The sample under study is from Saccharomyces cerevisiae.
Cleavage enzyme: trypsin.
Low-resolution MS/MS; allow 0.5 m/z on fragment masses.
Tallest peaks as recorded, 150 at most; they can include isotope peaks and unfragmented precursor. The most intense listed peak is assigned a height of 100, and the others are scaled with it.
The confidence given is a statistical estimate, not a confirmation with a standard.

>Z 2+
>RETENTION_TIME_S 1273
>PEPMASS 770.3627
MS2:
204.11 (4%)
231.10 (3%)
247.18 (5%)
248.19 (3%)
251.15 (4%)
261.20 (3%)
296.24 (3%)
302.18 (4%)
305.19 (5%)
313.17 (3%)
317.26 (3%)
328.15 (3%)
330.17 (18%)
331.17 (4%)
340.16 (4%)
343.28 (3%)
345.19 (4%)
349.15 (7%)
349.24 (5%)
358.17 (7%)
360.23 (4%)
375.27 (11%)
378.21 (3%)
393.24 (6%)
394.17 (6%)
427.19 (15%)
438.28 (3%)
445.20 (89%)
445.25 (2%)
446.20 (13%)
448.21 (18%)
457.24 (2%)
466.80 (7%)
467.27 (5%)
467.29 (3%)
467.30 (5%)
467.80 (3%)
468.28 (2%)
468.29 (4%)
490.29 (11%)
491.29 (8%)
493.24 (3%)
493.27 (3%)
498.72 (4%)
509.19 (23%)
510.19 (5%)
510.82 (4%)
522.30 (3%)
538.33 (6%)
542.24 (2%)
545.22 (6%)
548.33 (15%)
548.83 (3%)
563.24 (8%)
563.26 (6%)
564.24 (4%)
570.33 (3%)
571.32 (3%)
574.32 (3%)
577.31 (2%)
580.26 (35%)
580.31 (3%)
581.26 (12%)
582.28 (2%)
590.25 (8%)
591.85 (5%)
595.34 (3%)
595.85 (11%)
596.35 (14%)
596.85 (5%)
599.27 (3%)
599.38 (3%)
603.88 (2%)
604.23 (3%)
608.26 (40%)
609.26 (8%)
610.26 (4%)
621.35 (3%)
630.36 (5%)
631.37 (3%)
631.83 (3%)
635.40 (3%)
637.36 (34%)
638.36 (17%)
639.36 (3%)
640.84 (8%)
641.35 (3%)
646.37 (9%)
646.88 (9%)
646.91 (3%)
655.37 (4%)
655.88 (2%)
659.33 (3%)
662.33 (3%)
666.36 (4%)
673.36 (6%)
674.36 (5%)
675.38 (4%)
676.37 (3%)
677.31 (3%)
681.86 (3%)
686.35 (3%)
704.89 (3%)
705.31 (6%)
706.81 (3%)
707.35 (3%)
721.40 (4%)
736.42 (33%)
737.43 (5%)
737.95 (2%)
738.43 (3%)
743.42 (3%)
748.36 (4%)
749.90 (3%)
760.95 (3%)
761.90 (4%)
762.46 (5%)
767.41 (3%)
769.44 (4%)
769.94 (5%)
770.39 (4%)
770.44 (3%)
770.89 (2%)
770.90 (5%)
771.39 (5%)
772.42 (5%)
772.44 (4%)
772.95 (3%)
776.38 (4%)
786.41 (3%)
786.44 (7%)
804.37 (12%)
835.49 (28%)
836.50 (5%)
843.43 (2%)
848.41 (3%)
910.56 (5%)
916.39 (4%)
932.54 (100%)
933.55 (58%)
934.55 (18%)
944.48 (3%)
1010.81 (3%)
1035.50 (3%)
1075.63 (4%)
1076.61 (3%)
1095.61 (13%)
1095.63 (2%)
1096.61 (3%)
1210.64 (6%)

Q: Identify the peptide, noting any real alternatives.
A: DDVDYPVVFDDLK (almost certain)

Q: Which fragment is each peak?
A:
375.27 → y3
490.29 → y4
637.36 → y5
736.42 → y6
835.49 → y7
932.54 → y8
1095.61 → y9
548.33 → y9^2
1210.64 → y10
231.10 → b2
330.17 → b3
445.20 → b4
608.26 → b5
705.31 → b6
804.37 → b7
646.37 → y11-18^2
427.19 → b4-18
590.25 → b5-18
302.18 → a3
580.26 → a5
609.26 → b5 isotope
638.36 → y5 isotope
737.43 → y6 isotope
836.50 → y7 isotope
933.55 → y8 isotope

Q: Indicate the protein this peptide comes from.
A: Chitin synthase 3 (CHS3, P29465), residues 395 to 407.

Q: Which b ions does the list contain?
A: b2, b3, b4, b5, b6 and b7.